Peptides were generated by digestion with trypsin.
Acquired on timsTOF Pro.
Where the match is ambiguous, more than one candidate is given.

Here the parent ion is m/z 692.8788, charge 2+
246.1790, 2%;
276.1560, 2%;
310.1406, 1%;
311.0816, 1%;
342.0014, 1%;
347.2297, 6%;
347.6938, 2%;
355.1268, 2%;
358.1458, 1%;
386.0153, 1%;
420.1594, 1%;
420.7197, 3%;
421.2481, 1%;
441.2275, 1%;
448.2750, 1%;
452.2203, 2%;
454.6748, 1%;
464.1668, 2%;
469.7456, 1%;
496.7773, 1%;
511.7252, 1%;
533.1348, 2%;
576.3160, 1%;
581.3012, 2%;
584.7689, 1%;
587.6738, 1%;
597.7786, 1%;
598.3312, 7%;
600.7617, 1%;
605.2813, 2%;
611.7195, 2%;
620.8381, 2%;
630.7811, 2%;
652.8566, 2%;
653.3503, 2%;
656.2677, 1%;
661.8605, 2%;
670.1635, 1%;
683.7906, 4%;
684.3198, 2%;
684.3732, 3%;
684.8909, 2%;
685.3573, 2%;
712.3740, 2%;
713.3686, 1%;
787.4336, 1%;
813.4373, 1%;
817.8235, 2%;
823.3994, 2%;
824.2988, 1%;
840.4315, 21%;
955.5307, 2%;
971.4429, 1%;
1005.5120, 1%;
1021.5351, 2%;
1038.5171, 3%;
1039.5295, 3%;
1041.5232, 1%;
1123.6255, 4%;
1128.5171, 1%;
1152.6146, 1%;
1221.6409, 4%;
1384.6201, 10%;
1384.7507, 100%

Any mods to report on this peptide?
Modifications to report: none.

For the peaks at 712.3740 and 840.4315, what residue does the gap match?
The gap equals 128.0575 and corresponds to glutamine (Q), which has a residue mass of 128.0586.

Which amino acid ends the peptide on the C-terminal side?
Lysine, K.

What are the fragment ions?
347.23 is y3, 420.72 is b7++, 448.28 is y4, 576.32 is b10++, 581.30 is b5-NH3, 598.33 is b5, 684.37 is precursor-NH3++, 712.37 is b6, 787.43 is y7, 823.40 is b7-NH3, 840.43 is b7, 1384.75 is precursor

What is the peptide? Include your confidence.
1. RQVVDNQPTISK: very strong, 99%